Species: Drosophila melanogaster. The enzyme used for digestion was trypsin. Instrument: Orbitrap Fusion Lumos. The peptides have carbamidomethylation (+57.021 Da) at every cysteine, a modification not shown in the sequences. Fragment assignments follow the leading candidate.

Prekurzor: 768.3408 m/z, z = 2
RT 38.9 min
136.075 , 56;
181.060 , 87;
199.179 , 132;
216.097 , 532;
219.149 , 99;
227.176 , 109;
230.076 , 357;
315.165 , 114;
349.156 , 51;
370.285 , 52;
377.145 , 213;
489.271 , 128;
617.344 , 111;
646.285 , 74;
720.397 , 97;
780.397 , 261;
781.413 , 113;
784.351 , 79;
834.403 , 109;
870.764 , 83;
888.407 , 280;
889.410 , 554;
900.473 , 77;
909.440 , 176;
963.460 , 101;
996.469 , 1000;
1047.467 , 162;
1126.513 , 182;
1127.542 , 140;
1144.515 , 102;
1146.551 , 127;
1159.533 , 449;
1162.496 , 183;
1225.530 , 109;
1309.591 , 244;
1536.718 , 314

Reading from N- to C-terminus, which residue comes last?
The residue is arginine (R).

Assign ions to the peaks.
489.271 is y5 | 780.397 is y7 | 909.440 is y8 | 996.469 is y9 | 1159.533 is y10 | 230.076 is b2 | 377.145 is b3 | 315.165 is int(GSVA) | 136.075 is imm(Y)

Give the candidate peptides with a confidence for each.
DNFYSEYQGSVAR, 99%

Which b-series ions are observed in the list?
b2 and b3.

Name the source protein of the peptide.
RH07106p (Dmel\CG3061, Q9VFP0), residues 298 to 310.

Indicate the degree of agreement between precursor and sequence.
Taking 768.3417 as the calculated m/z, the error equals -1.2 ppm.